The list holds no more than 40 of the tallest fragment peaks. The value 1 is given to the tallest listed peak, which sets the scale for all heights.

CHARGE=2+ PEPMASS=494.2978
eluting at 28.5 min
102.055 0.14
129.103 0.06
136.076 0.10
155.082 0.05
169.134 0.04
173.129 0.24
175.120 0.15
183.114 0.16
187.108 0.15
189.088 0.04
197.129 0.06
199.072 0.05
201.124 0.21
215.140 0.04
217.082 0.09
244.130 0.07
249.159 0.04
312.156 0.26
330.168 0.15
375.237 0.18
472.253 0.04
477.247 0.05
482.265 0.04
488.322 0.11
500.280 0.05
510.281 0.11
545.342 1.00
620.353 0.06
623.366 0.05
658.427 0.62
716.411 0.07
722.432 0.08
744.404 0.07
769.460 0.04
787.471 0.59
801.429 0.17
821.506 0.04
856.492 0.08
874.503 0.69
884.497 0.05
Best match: LSELGLSLR
Reliability: 99%
Competing matches: -
Backbone bonds with an ion: 7 of 8; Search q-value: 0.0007; Protein match: DNA-directed RNA polymerase subunit alpha (rpoA, A0A1M6GAI9); Residues: 303-311; Neutral mass: 986.581 Da; Residues whose order the peaks leave open: S7-L8
Peak labels:
ion	m/z
y1	175.120
y3	375.237
y4	488.322
y5	545.342
y6	658.427
y7	787.471
y8	874.503
b2	201.124
b3	330.168
y7-H2O	769.460
y8-H2O	856.492
b2-H2O	183.114
b3-H2O	312.156
b5-H2O	482.265
a2	173.129
SE-CO internal	189.088
SE-H2O internal	199.072
SE internal	217.082
Imm-E	102.055

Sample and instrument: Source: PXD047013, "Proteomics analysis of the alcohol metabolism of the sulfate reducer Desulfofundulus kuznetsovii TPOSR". The sample analysed here came from Desulfofundulus sp. TPOSR. Sample details: strain: TPOSR (DSM 110707); genome: GCF_011393055.1; material: cells; treatment: lactate (20 mM) as electron donor; time: mid-exponential phase. For digestion, trypsin was used. Instrument: Orbitrap Exploris 480; fragmentation: HCD.